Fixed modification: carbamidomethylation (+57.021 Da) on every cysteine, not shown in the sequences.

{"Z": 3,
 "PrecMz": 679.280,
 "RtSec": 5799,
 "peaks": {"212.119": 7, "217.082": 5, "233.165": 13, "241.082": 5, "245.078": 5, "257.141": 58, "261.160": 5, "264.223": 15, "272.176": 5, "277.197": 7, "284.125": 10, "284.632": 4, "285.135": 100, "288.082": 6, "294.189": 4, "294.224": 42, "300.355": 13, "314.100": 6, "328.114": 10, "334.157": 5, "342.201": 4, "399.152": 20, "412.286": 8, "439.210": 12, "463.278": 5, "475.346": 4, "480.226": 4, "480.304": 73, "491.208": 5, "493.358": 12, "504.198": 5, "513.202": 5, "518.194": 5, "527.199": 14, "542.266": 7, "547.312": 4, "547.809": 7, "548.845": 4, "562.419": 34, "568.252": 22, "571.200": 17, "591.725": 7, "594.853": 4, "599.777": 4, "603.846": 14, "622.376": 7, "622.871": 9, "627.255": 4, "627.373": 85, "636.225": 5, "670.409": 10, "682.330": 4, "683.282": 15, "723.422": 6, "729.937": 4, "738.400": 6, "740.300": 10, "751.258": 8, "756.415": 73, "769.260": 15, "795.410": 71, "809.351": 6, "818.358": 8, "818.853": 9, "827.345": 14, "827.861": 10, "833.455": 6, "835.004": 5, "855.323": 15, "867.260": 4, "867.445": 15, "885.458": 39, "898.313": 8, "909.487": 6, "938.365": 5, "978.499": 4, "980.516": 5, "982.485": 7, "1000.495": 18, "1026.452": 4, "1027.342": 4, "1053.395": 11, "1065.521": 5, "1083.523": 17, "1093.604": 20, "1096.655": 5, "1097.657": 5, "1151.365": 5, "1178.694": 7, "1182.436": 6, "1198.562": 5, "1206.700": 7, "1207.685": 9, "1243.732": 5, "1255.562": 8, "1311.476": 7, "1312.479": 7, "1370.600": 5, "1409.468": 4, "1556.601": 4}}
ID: HFPGEDGDT[Phospho]DEEFWIR[Label:13C(6)] (99%)
Mods: phosphorylation on T9 and a heavy SILAC label on R16; Chemical formula: C81[13C]6H117N22O33P; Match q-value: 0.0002; Organism: Homo sapiens; Order taken from the database: H1-F2, P3-G4, T9-D10, I15-R16
Marked peaks: 294.224 -> y2, 480.304 -> y3, 627.373 -> y4, 756.415 -> y5, 885.458 -> y6, 285.135 -> b2, 439.210 -> b4, 568.252 -> b5, 284.632 -> b5^2, 683.282 -> b6, 740.300 -> b7, 855.323 -> b8, 1151.365 -> b10, 1409.468 -> b12, 277.197 -> y2-NH3, 463.278 -> y3-NH3, 738.400 -> y5-H2O, 867.445 -> y6-H2O, 1083.523 -> y8-H3PO4, 542.266 -> y8-H3PO4^2, 599.777 -> y9-H3PO4^2, 1255.562 -> y10-H3PO4, 1370.600 -> y11-H3PO4, 938.365 -> b9-H3PO4, 1053.395 -> b10-H3PO4, 527.199 -> b10-H3PO4^2, 1182.436 -> b11-H3PO4, 591.725 -> b11-H3PO4^2, 1311.476 -> b12-H3PO4, 257.141 -> a2, 217.082 -> internal-ED-CO, 245.078 -> internal-ED, 284.125 -> internal-PGE, 288.082 -> internal-DGD, 334.157 -> internal-FW, 399.152 -> internal-PGED, 571.200 -> internal-PGEDGD, 1312.479 -> b12-H3PO4 isotope

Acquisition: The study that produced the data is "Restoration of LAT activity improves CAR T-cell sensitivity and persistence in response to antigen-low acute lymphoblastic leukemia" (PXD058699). Species: Homo sapiens. Sample conditions: strain: Jurkat (CD22BBz CAR clone) co-incubated with NALM6; material: cells; time: 15 min co-incubation; extract: phosphopeptides (TiO2 and Fe-NTA enrichment); fraction: high pH fraction 11. Peptides were produced with trypsin as the protease. MS instrument: Q Exactive HF-X | fragmentation: HCD.